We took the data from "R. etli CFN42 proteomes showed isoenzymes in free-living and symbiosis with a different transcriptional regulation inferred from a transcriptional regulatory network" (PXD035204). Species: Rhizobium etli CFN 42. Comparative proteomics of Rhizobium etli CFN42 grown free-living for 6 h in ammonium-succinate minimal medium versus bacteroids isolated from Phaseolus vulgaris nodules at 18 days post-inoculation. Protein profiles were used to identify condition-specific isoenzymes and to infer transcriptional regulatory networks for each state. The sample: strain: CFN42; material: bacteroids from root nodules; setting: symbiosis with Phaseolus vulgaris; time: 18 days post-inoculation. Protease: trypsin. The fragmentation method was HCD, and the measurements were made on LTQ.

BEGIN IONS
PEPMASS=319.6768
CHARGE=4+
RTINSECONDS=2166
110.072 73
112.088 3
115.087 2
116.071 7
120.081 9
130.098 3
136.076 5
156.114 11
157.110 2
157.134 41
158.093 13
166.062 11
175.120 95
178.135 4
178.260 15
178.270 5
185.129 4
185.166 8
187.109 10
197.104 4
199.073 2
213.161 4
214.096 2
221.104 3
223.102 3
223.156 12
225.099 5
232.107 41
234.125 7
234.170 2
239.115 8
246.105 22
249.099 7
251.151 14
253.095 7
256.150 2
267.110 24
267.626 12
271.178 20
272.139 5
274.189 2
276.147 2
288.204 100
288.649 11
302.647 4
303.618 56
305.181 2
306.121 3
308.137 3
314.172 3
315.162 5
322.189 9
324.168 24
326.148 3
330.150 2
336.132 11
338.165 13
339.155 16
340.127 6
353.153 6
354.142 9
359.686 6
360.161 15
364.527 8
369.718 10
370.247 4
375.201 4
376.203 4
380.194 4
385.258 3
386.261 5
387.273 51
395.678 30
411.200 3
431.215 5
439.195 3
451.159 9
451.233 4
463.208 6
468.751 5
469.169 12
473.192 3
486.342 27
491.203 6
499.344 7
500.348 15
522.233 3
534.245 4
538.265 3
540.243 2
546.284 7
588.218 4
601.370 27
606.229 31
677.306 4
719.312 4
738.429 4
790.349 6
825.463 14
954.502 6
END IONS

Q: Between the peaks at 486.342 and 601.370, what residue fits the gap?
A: Observed 115.028, residue mass 115.027, matched to aspartate (D).

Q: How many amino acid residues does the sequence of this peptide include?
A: Its length is 11 residues.

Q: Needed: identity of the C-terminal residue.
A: Residue: arginine (R).

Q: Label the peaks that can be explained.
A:
- imm. H, 110.072
- imm. R-17, 112.088
- y1-18, 157.110
- a2, 157.134
- y1-17, 158.093
- y1, 175.120
- b2, 185.129
- internal VI-28, 185.166
- internal SH-28, 197.104
- internal VI, 213.161
- internal IH-28, 223.156
- internal SH, 225.099
- internal HE-28, 239.115
- internal HE-18, 249.099
- internal IH, 251.151
- internal HD, 253.095
- internal HE, 267.110
- y2-17, 271.178
- y2, 288.204
- internal DVV, 314.172
- b3, 322.189
- internal HES-18, 336.132
- b6^2+, 338.165
- internal SHD, 340.127
- internal HES, 354.142
- y9^3+, 364.527
- y6^2+, 369.718
- y3-17, 370.247
- internal IHE, 380.194
- y3, 387.273
- b7^2+, 395.678
- internal SHDV, 439.195
- b4, 451.233
- y8-18^2+, 468.751
- internal ESHD, 469.169
- y4, 486.342
- internal HESH, 491.203
- b5, 538.265
- y9^2+, 546.284
- y5, 601.370
- y6, 738.429
- b7, 790.349
- y7, 825.463
- y8, 954.502

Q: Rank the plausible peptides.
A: AIHESHDVVIR (secure, 99%)

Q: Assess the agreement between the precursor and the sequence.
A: Theoretical m/z 319.6756; mass error +3.9 ppm.

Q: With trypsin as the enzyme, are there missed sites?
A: There are none.

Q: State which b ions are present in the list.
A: b2, b3, b4, b5, b6 and b7.